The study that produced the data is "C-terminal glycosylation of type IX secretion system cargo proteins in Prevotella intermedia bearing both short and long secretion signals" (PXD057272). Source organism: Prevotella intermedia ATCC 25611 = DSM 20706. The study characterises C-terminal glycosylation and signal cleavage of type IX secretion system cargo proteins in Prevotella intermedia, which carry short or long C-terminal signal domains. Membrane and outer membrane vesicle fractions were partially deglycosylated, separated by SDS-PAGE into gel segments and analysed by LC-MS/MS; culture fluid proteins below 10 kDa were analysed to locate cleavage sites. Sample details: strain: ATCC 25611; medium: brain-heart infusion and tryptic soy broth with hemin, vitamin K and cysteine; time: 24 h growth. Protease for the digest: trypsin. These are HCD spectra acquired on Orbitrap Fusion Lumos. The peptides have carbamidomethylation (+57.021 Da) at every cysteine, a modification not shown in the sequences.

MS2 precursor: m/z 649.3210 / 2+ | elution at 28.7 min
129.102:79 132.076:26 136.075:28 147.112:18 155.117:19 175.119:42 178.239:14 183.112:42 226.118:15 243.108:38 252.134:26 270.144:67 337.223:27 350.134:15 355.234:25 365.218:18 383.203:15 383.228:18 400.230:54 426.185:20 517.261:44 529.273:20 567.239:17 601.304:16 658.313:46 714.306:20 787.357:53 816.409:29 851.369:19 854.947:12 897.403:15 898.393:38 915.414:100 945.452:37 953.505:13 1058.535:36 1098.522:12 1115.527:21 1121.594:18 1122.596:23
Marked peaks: 175.119 = y1 +R | 400.230 = y3 +PQ | 529.273 = y4 +E | 658.313 = y5 +E | 787.357 = y6 +E | 915.414 = y7 +Q | 1115.527 = y9 +SI | 183.112 = b2 +(+26.02)-VG | 270.144 = b3 +S | 383.228 = b4 +I | 383.203 = y3-NH3 | 897.403 = y7-H2O | 898.393 = y7-NH3 | 252.134 = b3-H2O | 365.218 = b4-H2O | 155.117 = a2 | 355.234 = a4 | 226.118 = int(PQ)
Putative peptide: (+26.02)-VGSIQEEEPQR (prob. 90%)
PTMs: an acetaldehyde adduct on the N-terminus
Calculated mass: 1296.6310 Da
Mass error: -2.7 ppm
Backbone bonds with an ion: 8 of 10
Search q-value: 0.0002
Observed mass: 1296.627 Da